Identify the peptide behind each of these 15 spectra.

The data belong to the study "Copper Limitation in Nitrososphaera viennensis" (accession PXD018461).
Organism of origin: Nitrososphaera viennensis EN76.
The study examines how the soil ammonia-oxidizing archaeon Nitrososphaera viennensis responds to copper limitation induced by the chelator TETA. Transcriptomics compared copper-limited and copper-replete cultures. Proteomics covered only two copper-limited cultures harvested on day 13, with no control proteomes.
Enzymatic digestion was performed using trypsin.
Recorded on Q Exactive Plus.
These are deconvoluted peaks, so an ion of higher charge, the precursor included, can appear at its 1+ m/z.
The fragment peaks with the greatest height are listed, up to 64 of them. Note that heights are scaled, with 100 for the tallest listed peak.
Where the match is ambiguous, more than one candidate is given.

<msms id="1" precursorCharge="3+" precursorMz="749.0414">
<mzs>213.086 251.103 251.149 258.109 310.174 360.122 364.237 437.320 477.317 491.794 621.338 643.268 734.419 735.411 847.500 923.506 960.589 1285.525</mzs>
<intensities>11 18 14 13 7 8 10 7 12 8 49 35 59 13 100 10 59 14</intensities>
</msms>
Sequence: AADIIHILIPDM[Oxidation]EQEETYK - highly likely
PTMs: oxidation on M12; Formula: C99H157N23O34S; Backbone bonds with an ion: 6 of 18; Source protein: Ketol-acid reductoisomerase (NADP(+)) (ilvC, A0A060HPS6); Position in protein: 74-92; Species: Nitrososphaera viennensis
Peak assignments:
310.174  y2
1285.525  y10
643.268  y10(2+)
258.109  b3
621.338  b6
734.419  b7
847.500  b8
960.589  b9
213.086  internal PD
251.149  internal IH
360.122  internal PDM[Oxidation]
364.237  internal IIH
477.317  internal IIHI

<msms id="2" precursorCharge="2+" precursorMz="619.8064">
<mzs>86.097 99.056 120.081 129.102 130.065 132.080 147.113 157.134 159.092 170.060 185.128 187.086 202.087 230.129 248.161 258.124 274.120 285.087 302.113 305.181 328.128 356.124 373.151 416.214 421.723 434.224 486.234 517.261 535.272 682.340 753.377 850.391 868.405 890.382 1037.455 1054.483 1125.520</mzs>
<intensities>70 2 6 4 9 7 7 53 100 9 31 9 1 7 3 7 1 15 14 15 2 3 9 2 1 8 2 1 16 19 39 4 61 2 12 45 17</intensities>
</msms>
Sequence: LAWDAFTEGTK - almost certain
PTMs: none; Formula: C57H83N13O18; Backbone bonds with an ion: 10 of 10; Source protein: Fructose-1,6-bisphosphate aldolase/phosphatase (fbp, A0A060HR72); Position in protein: 71-81; Species: Nitrososphaera viennensis
Peak assignments:
147.113  y1
248.161  y2
305.181  y3
434.224  y4
535.272  y5
682.340  y6
753.377  y7
868.405  y8
1054.483  y9
1125.520  y10
185.128  b2
486.234  b4
129.102  y1-H2O
416.214  y4-H2O
517.261  y5-H2O
850.391  y8-H2O
1037.455  y9-NH3
157.134  a2
230.129  internal AW-CO
258.124  internal AW
274.120  internal WD-CO
302.113  internal WD
373.151  internal AWD
86.097  immonium L/I
120.081  immonium F
159.092  immonium W

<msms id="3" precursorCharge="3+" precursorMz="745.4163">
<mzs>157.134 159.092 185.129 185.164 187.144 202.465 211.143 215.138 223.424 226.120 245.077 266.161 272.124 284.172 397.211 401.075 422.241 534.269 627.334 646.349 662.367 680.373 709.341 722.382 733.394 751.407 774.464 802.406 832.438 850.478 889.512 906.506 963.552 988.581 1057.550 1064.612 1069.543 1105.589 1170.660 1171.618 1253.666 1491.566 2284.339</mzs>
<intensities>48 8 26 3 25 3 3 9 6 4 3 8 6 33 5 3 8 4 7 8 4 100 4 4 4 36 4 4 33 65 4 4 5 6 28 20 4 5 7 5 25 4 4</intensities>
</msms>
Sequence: ALADKFWPGALTIVAPLADHK - almost certain
PTMs: none; Formula: C106H164N26O27; Backbone bonds with an ion: 10 of 20; Source protein: L-threonylcarbamoyladenylate synthase (NVIE_010200, A0A060HNV2); Position in protein: 81-101; Species: Nitrososphaera viennensis
Peak assignments:
284.172  y2
680.373  y6
751.407  y7
850.478  y8
963.552  y9
1064.612  y10
185.129  b2
646.349  b6
832.438  b7
1057.550  b10
266.161  y2-H2O
662.367  y6-H2O
733.394  y7-H2O
1253.666  b12-H2O
627.334  b12-H2O(2+)
157.134  a2
187.144  internal LT-CO
211.143  internal PL
215.138  internal LT
226.120  internal PGA
397.211  internal PLAD
534.269  internal PLADH
159.092  immonium W

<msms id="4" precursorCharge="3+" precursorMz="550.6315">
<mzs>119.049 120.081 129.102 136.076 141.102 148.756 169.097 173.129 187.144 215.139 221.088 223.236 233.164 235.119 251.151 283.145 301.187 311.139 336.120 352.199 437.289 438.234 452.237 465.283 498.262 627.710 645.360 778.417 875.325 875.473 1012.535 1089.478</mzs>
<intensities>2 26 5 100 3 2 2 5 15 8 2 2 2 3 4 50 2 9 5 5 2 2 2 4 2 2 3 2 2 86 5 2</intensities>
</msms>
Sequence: YFLTIHPAAAIYNR - highly likely
PTMs: none; Formula: C79H116N20O19; Backbone bonds with an ion: 4 of 13; Source protein: Type-4 uracil-DNA glycosylase (NVIE_002390, A0A060HGH5); Position in protein: 159-172; Species: Nitrososphaera viennensis
Peak assignments:
778.417  y7
875.473  y8
438.234  y8(2+)
1012.535  y9
311.139  b2
498.262  y9-NH3(2+)
283.145  a2
141.102  internal PA-CO
169.097  internal PA
187.144  internal LT-CO
215.139  internal LT
235.119  internal HP
251.151  internal IH
352.199  internal TIH
465.283  internal LTIH
120.081  immonium F
136.076  immonium Y

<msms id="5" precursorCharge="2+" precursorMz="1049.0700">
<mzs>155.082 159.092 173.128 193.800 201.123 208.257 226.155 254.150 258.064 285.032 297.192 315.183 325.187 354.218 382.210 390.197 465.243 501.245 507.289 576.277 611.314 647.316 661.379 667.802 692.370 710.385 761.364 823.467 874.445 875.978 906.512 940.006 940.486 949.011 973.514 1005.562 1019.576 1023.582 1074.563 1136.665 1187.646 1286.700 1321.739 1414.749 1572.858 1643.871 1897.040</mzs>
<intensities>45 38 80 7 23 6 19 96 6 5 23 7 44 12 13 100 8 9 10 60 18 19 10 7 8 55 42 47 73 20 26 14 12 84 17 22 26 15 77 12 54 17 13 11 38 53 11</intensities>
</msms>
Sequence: TVPGVAGTQVITVLNAWKDGA - almost certain
PTMs: none; Formula: C94H153N25O29; Backbone bonds with an ion: 13 of 20; Source protein: Putative transcriptional regulator, AsnC family (NVIE_005260, A0A060HND0); Position in protein: 130-150; Species: Nitrososphaera viennensis
Peak assignments:
390.197  y4
576.277  y5
647.316  y6
761.364  y7
874.445  y8
973.514  y9
1074.563  y10
1187.646  y11
1286.700  y12
1414.749  y13
1572.858  y15
1643.871  y16
1897.040  y19
949.011  y19(2+)
201.123  b2
1023.582  b11
940.006  y19-H2O(2+)
940.486  y19-NH3(2+)
507.289  b6-H2O
1005.562  b11-H2O
173.128  a2
155.082  internal PG
254.150  internal VPG
315.183  internal WK
325.187  internal PGVA
382.210  internal PGVAG
501.245  internal AWKD
159.092  immonium W

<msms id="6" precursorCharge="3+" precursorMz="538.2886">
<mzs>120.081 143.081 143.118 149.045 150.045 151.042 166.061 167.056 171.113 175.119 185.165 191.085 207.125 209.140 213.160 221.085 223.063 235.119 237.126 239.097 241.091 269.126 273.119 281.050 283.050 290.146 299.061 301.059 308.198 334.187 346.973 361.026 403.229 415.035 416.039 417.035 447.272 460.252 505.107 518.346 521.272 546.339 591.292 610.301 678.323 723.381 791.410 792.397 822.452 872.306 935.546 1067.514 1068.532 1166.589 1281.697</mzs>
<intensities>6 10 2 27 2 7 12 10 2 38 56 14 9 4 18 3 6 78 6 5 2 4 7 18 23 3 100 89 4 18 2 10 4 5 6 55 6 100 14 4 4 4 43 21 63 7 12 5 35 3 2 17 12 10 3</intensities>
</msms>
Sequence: VLPHVFELSMGIDR - almost certain
PTMs: none; Formula: C73H117N19O20S; Backbone bonds with an ion: 10 of 13; Source protein: glycine--tRNA ligase (glyS, A0A060HNI3); Position in protein: 380-393; Species: Nitrososphaera viennensis
Peak assignments:
175.119  y1
290.146  y2
403.229  y3
460.252  y4
591.292  y5
678.323  y6
791.410  y7
1067.514  y9
1166.589  y10
213.160  b2
447.272  b4
546.339  b5
822.452  b7
273.119  y2-NH3
185.165  a2
518.346  a5
143.118  internal GI-CO
171.113  internal GI
207.125  internal PH-CO
235.119  internal PH
334.187  internal PHV
610.301  internal PHVFE
723.381  internal PHVFEL
120.081  immonium F

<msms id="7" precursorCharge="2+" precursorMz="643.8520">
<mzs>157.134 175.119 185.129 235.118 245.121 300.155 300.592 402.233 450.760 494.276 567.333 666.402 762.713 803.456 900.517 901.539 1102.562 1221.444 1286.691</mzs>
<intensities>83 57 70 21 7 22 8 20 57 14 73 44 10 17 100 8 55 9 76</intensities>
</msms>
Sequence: ALDSPHVGHVVR - almost certain
PTMs: none; Formula: C56H91N19O16; Backbone bonds with an ion: 7 of 11; Source protein: Uncharacterized protein (NVIE_010650, A0A060HNZ6); Position in protein: 13-24; Species: Nitrososphaera viennensis
Peak assignments:
175.119  y1
567.333  y5
666.402  y6
803.456  y7
402.233  y7(2+)
900.517  y8
450.760  y8(2+)
494.276  y9(2+)
1102.562  y10
185.129  b2
300.155  b3
157.134  a2
1286.691  prec
235.118  internal PH

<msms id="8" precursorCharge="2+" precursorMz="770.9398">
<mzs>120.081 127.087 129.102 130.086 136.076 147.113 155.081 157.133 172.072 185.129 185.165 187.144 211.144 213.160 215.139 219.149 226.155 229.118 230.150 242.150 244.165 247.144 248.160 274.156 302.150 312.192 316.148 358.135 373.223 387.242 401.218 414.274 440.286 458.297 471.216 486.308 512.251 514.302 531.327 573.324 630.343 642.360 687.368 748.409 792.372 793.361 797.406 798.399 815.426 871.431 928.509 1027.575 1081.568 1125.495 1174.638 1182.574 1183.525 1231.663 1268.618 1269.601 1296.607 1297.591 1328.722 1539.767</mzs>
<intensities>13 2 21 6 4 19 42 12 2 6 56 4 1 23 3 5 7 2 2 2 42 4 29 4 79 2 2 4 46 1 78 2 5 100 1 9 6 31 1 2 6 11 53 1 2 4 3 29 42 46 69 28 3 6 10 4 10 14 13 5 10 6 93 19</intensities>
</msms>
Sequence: IVPGFVIQGGDPLTK - almost certain
PTMs: none; Formula: C72H117N17O20; Backbone bonds with an ion: 12 of 14; Source protein: peptidylprolyl isomerase (NVIE_002170, A0A060HGF4); Position in protein: 46-60; Species: Nitrososphaera viennensis
Peak assignments:
147.113  y1
248.160  y2
458.297  y4
573.324  y5
630.343  y6
687.368  y7
815.426  y8
928.509  y9
1027.575  y10
1174.638  y11
1231.663  y12
1328.722  y13
213.160  b2
514.302  b5
129.102  y1-H2O
130.086  y1-NH3
230.150  y2-H2O
440.286  y4-H2O
798.399  y8-NH3
185.165  a2
486.308  a5
127.087  internal PG-CO
155.081  internal PG
187.144  internal LT-CO
211.144  internal PL
215.139  internal LT
219.149  internal FV-CO
242.150  internal IQ
247.144  internal FV
302.150  internal PGF
312.192  internal PLT
358.135  internal QGGD
401.218  internal VPGF
642.360  internal PGFVIQ
120.081  immonium F

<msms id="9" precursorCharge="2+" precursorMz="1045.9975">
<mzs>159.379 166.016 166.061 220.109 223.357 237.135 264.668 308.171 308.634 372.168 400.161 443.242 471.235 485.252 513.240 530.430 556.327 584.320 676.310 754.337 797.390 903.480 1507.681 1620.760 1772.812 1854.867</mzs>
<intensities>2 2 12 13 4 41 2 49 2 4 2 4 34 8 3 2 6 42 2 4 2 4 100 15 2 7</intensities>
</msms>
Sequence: VHAYLPTC[Carbamidomethyl]MDVKEGDEVK - highly likely
PTMs: carbamidomethylation on C8; Formula: C90H143N23O30S2; Backbone bonds with an ion: 6 of 17; Source protein: Small ribosomal subunit protein uS17 (rps17p, A0A060HH64); Position in protein: 70-87; Species: Nitrososphaera viennensis
Peak assignments:
676.310  y6
903.480  y8
1507.681  y13
754.337  y13(2+)
1620.760  y14
1854.867  y16
237.135  b2
308.171  b3
471.235  b4
584.320  b5
443.242  a4
556.327  a5
372.168  internal HAY
485.252  internal HAYL

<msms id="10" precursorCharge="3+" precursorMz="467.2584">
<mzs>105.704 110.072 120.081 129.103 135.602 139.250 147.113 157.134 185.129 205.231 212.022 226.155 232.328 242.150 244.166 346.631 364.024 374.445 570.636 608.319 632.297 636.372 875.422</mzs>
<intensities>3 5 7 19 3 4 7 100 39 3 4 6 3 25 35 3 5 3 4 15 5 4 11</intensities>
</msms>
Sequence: ALAGLVDKEAGMPK - highly likely
PTMs: none; Formula: C61H106N16O19S; Backbone bonds with an ion: 5 of 13; Source protein: phenylalanine--tRNA ligase (pheT, A0A060HFR5); Position in protein: 62-75; Species: Nitrososphaera viennensis
Peak assignments:
147.113  y1
244.166  y2
632.297  y6
875.422  y8
608.319  y12(2+)
185.129  b2
129.103  y1-H2O
226.155  y2-H2O
157.134  a2
242.150  internal LAG

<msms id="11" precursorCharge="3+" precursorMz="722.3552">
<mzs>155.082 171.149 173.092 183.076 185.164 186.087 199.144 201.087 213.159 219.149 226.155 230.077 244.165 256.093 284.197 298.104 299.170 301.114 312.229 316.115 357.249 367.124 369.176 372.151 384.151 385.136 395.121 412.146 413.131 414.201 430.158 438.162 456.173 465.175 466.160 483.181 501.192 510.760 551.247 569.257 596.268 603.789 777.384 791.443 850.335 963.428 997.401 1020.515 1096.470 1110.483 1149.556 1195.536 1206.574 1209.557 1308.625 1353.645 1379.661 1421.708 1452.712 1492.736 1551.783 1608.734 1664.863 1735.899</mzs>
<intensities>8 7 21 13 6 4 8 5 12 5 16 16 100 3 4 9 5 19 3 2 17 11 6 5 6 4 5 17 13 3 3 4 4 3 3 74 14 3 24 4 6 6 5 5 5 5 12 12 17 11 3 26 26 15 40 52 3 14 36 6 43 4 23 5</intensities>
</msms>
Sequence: EADNAIVVFGEGGDRYDIPK - almost certain
PTMs: none; Formula: C95H145N25O33; Backbone bonds with an ion: 13 of 19; Source protein: Uncharacterized protein (NVIE_010650, A0A060HNZ6); Position in protein: 25-44; Species: Nitrososphaera viennensis
Peak assignments:
244.165  y2
357.249  y3
791.443  y6
1020.515  y9
510.760  y9(2+)
1149.556  y10
1206.574  y11
603.789  y11(2+)
1353.645  y12
1452.712  y13
1551.783  y14
1664.863  y15
1735.899  y16
201.087  b2
316.115  b3
430.158  b4
501.192  b5
226.155  y2-H2O
183.076  b2-H2O
298.104  b3-H2O
412.146  b4-H2O
413.131  b4-NH3
483.181  b5-H2O
596.268  b6-H2O
173.092  a2
171.149  internal VV-CO
185.164  internal IV-CO
186.087  internal NA
199.144  internal VV
213.159  internal IV
230.077  internal DN
284.197  internal AIV
299.170  internal NAI
301.114  internal ADN
312.229  internal IVV
372.151  internal ADNA
414.201  internal DNAI

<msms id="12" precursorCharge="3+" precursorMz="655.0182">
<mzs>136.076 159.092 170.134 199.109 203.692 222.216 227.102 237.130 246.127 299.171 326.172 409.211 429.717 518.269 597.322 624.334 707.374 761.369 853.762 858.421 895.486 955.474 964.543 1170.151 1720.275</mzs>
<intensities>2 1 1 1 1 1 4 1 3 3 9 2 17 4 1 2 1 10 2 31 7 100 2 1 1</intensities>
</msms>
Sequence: IGQPEVTIGIPPGWGGTQR - highly likely
PTMs: none; Formula: C88H139N25O26; Backbone bonds with an ion: 7 of 18; Source protein: 3-hydroxybutyryl-CoA dehydratase (NVIE_008340, A0A060HPB6); Position in protein: 131-149; Species: Nitrososphaera viennensis
Peak assignments:
518.269  y5
761.369  y7
858.421  y8
429.717  y8(2+)
955.474  y9
299.171  b3
624.334  b6
895.486  b9
707.374  b7-H2O
199.109  internal PE-CO
227.102  internal PE
326.172  internal PEV
597.322  internal PEVTIG
159.092  immonium W

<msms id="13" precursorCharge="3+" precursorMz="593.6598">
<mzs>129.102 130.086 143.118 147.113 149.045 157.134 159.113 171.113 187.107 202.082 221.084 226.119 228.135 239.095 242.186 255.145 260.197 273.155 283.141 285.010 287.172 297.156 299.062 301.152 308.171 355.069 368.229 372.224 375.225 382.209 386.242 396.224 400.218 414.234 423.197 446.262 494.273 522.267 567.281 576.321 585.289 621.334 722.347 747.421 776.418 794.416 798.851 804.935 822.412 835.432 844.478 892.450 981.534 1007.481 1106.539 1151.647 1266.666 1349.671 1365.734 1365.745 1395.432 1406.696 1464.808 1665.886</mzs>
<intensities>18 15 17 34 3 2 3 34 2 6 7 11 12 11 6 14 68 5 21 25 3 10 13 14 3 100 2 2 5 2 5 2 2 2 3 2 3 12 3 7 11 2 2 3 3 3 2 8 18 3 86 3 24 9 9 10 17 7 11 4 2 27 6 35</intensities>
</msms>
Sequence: IGGSVVDGLHPSTLADIK - almost certain
PTMs: none; Formula: C78H131N21O26; Backbone bonds with an ion: 14 of 17; Source protein: Putative [LysW]-aminoadipate/[LysW]-glutamate kinase (argB, A0A060HQX8); Position in protein: 6-23; Species: Nitrososphaera viennensis
Peak assignments:
147.113  y1
260.197  y2
375.225  y3
446.262  y4
747.421  y7
844.478  y8
981.534  y9
1151.647  y11
576.321  y11(2+)
1266.666  y12
1365.734  y13
1464.808  y14
776.418  y15(2+)
804.935  y16(2+)
1665.886  y17
171.113  b2
228.135  b3
414.234  b5
129.102  y1-H2O
130.086  y1-NH3
242.186  y2-H2O
297.156  b4-H2O
396.224  b5-H2O
143.118  a2
386.242  a5
159.113  internal SV-CO
187.107  internal SV
202.082  internal GGS
301.152  internal GGSV
308.171  internal GLH
423.197  internal DGLH
585.289  internal PSTLAD

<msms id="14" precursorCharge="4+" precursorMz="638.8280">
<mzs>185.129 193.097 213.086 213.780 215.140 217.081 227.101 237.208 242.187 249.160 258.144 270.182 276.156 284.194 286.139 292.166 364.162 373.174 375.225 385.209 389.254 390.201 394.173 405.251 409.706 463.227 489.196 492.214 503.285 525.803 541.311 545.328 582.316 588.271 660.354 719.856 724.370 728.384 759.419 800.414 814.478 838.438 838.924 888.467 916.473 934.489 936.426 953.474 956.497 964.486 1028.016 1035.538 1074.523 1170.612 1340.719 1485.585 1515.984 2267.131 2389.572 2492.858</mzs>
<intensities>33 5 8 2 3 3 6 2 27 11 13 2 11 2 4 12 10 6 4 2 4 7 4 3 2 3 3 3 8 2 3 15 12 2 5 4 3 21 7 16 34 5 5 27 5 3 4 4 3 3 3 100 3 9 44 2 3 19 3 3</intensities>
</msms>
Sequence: IYKLEETGYDGIVRDPAEINEK - highly likely
PTMs: none; Formula: C113H178N28O39; Backbone bonds with an ion: 10 of 21; Source protein: 2:oxoacid-ferredoxin oxidoreductase, beta subunit (NVIE_029490, A0A060HW13); Position in protein: 229-250; Species: Nitrososphaera viennensis
Peak assignments:
276.156  y2
390.201  y3
503.285  y4
800.414  y7
1170.612  y10
1340.719  y12
728.384  y13(2+)
953.474  y17(2+)
1074.523  y19(2+)
405.251  b3
934.489  b8
258.144  y2-H2O
373.174  y3-NH3
719.856  y13-NH3(2+)
916.473  b8-H2O
249.160  a2
270.182  internal GIV
286.139  internal DGI
385.209  internal DGIV

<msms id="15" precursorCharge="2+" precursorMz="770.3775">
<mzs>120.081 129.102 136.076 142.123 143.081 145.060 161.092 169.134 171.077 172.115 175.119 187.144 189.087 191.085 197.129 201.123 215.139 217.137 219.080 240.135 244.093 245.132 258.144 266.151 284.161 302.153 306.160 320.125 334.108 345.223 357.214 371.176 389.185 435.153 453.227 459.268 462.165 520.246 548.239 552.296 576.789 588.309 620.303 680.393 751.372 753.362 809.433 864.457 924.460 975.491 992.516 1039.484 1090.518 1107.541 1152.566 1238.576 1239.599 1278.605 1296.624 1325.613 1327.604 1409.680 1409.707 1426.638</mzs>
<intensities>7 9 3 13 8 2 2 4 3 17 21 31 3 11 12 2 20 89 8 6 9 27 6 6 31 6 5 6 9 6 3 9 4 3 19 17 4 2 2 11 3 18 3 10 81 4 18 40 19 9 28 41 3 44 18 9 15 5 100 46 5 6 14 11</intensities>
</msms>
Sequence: ITSMDQIYENGLR - almost certain
PTMs: none; Formula: C65H106N18O23S; Backbone bonds with an ion: 10 of 12; Source protein: Small ribosomal subunit protein uS5 (rps5p, A0A060HQ02); Position in protein: 29-41; Species: Nitrososphaera viennensis
Peak assignments:
175.119  y1
345.223  y3
459.268  y4
588.309  y5
751.372  y6
864.457  y7
992.516  y8
1107.541  y9
1238.576  y10
1325.613  y11
215.139  b2
548.239  b5
975.491  y8-NH3
1090.518  y9-NH3
197.129  b2-H2O
284.161  b3-H2O
187.144  a2
520.246  a5
161.092  internal TS-CO
171.077  internal TS-H2O
189.087  internal TS
191.085  internal SM-CO
219.080  internal SM
244.093  internal DQ
320.125  internal TSM
334.108  internal SMD
435.153  internal TSMD
462.165  internal SMDQ
136.076  immonium Y